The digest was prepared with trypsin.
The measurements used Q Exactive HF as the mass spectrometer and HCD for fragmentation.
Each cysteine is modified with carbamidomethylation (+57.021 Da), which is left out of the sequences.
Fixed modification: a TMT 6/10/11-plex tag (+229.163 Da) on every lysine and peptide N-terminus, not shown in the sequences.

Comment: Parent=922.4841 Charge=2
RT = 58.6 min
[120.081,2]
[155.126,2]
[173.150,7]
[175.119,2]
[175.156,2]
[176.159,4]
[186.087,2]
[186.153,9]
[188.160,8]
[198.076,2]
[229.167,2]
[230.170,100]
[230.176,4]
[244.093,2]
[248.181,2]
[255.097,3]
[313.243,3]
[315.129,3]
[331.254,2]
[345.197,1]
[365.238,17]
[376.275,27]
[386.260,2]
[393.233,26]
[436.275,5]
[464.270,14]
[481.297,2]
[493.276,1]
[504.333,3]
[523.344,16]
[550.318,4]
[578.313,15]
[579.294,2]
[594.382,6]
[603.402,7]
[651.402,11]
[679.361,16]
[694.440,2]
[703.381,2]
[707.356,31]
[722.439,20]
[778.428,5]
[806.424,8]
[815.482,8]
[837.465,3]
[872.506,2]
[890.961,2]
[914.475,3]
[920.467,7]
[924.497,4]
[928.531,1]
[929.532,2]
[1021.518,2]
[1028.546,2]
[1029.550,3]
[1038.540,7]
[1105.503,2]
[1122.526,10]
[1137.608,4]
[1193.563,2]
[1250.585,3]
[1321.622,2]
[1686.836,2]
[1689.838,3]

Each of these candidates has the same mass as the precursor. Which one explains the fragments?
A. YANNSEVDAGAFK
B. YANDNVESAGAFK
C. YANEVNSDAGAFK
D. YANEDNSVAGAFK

Which one? C, YANEVNSDAGAFK. Tally of matched b and y ions: 13 for A, 12 for B, 19 for C and 14 for D.

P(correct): 0.99
Peaks accounted for:
- 230.170: whole tag
- 707.356: b4
- 376.275: y1
- 393.233: b1
- 722.439: y5
- 365.238: a1
- 679.361: a4
- 523.344: y2
- 578.313: b3
- 464.270: b2
- 651.402: y4
- 1122.526: b8
- 806.424: b5
- 920.467: b6
- 1038.540: y8
- 594.382: y3
- 436.275: a2
- 778.428: a5
- 924.497: y7
- 550.318: a3
- 1137.608: y9
- 837.465: y6
- 1250.585: b10
- 315.129: internal-ANE
- 1105.503: b8-NH3
- 120.081: immonium F
- 1321.622: b11
- 244.093: internal-NE
- 1193.563: b9
- 186.087: internal-AN
- 1021.518: y8-NH3